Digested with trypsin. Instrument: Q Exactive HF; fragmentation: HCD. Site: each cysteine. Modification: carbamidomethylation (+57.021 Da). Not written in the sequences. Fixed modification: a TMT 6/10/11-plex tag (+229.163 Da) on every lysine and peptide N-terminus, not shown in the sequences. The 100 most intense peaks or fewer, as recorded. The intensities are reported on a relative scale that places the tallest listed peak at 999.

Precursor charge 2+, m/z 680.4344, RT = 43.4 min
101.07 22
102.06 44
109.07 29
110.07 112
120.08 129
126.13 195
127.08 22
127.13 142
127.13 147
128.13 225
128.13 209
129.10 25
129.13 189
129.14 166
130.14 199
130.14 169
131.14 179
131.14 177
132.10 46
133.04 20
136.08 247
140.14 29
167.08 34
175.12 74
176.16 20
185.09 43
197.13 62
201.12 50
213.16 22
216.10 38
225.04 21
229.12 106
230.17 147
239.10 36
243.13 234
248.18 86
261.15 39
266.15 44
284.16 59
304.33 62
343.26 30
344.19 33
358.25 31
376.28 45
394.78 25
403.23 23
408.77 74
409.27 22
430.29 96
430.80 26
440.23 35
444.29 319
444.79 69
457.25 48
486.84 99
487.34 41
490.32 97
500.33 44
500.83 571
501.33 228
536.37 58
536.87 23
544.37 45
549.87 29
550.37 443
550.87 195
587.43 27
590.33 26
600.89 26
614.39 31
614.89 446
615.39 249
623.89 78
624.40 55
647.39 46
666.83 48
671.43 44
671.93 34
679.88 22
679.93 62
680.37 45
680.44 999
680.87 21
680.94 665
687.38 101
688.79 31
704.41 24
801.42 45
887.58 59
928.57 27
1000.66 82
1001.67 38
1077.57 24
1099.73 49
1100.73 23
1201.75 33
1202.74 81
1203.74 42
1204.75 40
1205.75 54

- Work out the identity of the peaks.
  132.10 y1 +L, 261.15 y2 +E, 587.43 b1 +K, 887.58 b4 +QTA, 444.29 b4^2, 1000.66 b5 +L, 500.83 b5^2, 1099.73 b6 +V, 550.37 b6^2, 614.89 b7^2 +E, 243.13 y2-H2O, 671.43 prec-H2O^2, 680.44 prec^2, 201.12 int. VE-CO, 213.16 int. LV, 229.12 int. VE, 101.07 Q immonium, 102.06 E immonium, 230.17 intact tag, 126.13 reporter, 127.13 reporter, 127.13 reporter, 128.13 reporter, 128.13 reporter, 129.13 reporter, 129.14 reporter, 130.14 reporter, 130.14 reporter, 131.14 reporter, 131.14 reporter, 444.79 b4^2 M+1, 501.33 b5^2 M+1, 550.87 b6^2 M+1, 615.39 b7^2 M+1, 671.93 prec-H2O^2 M+1, 680.94 prec^2 M+1, 1001.67 b5 M+1, 1100.73 b6 M+1

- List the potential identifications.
  KQTALVEL
Confidence: near certain
Not ruled out: none

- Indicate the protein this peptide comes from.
  Albumin (ALB, P02768), residues 549 to 556; the same sequence is also encoded elsewhere (other genes: 1).

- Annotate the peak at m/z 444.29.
  The ion observed at m/z 444.29 is b4^2. It represents the first 4 residues (KQTA), charge 2+.

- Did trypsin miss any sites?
  The enzyme failed to cut after K1, giving a count of 1.